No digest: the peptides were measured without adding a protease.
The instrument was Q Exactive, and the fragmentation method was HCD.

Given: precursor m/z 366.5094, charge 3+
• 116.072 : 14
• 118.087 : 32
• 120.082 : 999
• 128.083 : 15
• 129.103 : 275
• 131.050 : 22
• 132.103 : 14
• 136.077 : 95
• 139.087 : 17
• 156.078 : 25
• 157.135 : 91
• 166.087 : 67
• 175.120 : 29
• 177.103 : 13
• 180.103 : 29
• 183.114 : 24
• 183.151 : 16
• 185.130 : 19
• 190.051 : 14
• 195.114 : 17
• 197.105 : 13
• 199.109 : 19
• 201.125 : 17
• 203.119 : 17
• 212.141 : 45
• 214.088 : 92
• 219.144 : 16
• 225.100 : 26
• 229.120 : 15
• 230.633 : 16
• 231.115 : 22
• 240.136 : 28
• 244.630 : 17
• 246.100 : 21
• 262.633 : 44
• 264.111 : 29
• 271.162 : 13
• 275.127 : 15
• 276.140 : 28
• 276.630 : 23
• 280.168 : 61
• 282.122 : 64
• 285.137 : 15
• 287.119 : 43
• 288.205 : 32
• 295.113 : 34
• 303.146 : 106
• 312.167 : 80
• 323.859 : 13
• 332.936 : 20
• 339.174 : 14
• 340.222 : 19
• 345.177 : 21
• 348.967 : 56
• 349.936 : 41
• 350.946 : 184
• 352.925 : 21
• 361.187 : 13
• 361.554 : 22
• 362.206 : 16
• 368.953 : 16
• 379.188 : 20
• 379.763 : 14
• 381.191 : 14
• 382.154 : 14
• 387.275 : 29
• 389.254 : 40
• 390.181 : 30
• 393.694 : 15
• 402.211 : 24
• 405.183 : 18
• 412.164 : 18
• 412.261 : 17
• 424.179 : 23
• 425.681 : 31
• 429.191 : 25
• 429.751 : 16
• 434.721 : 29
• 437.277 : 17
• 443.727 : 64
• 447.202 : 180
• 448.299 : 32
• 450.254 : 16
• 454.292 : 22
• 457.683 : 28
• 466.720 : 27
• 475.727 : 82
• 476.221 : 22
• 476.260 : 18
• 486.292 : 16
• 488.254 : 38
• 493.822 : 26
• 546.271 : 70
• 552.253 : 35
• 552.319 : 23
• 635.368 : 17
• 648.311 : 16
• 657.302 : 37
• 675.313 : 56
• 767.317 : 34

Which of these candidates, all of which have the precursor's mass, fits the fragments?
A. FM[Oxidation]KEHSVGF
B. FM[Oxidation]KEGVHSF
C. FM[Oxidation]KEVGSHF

The answer is C. Count the b and y ions that match: 9 for A, 10 for B and 12 for C.

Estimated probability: 0.99
Ion assignments: [(166.09, "y1 +F"), (303.15, "y2 +H"), (390.18, "y3 +S"), (447.20, "y4 +G"), (546.27, "y5 +V"), (675.31, "y6 +E"), (402.21, "y7++ +K"), (475.73, "y8++ +M[Oxidation]"), (295.11, "b2 +FM[Oxidation]"), (552.25, "b4 +KE"), (276.63, "b4++"), (466.72, "b8++"), (285.14, "y2-H2O"), (429.19, "y4-H2O"), (657.30, "y6-H2O"), (393.69, "y7-NH3++"), (443.73, "y8-CH4SO++"), (231.12, "b2-CH4SO"), (488.25, "b4-CH4SO"), (345.18, "parent-CH4SO+++"), (197.11, "int SH-CO"), (201.13, "int EV-CO"), (225.10, "int SH"), (229.12, "int EV"), (264.11, "int GSH-H2O"), (276.14, "int M[Oxidation]K"), (282.12, "int GSH"), (381.19, "int VGSH"), (405.18, "int M[Oxidation]KE"), (120.08, "F immonium")]